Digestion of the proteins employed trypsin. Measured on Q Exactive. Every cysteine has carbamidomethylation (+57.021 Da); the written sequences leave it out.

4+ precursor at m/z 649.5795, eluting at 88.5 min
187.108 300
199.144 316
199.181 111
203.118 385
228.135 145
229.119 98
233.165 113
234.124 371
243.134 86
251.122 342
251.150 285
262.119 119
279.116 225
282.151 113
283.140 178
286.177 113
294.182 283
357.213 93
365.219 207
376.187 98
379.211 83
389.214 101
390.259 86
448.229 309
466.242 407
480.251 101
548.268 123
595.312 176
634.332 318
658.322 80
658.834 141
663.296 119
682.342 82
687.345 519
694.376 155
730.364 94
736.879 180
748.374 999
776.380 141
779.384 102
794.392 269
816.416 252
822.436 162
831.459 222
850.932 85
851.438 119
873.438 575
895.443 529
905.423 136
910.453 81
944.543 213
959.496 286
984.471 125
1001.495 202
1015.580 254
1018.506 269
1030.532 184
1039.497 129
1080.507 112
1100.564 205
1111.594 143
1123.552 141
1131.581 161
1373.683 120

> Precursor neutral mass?
It comes to 2594.289 Da, via (m/z − 1.00728) × 4.

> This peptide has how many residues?
Peptide length = 26 residues.

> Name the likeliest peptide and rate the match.
LHGGTPANFLDVGGGATAHQVTEAFK, secure

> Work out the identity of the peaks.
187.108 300 ?
199.144 316 ?
199.181 111 ?
203.118 385 ?
228.135 145 internal QV
229.119 98 internal LD
233.165 113 ?
234.124 371 internal NF-CO
243.134 86 ?
251.122 342 ?
251.150 285 b2
262.119 119 internal NF
279.116 225 ?
282.151 113 b6^2+
283.140 178 internal PAN
286.177 113 ?
294.182 283 y2
357.213 93 ?
365.219 207 y3
376.187 98 internal FLD
379.211 83 ?
389.214 101 ?
390.259 86 ?
448.229 309 b9^2+
466.242 407 b5
480.251 101 y8^2+
548.268 123 ?
595.312 176 y5
634.332 318 b7
658.322 80 internal PANFLD
658.834 141 y13^2+
663.296 119 ?
682.342 82 ?
687.345 519 y14^2+
694.376 155 y6
730.364 94 b8-H2O
736.879 180 y15^2+
748.374 999 b8
776.380 141 ?
779.384 102 ?
794.392 269 y16^2+
816.416 252 ?
822.436 162 y7
831.459 222 ?
850.932 85 y17^2+
851.438 119 y17^2+ isotope
873.438 575 ?
895.443 529 b9
905.423 136 ?
910.453 81 ?
944.543 213 ?
959.496 286 y8
984.471 125 ?
1001.495 202 ?
1015.580 254 ?
1018.506 269 ?
1030.532 184 y9
1039.497 129 ?
1080.507 112 ?
1100.564 205 ?
1111.594 143 ?
1123.552 141 b11
1131.581 161 y10
1373.683 120 y14
Another precursor seems to contribute: FMLELDGTENK, charge 2, m/z 648.81; its peaks: 279.116 (b2), 548.268 (y5), 663.296 (y6), 776.380 (y7), 905.423 (y8), 1018.506 (y9)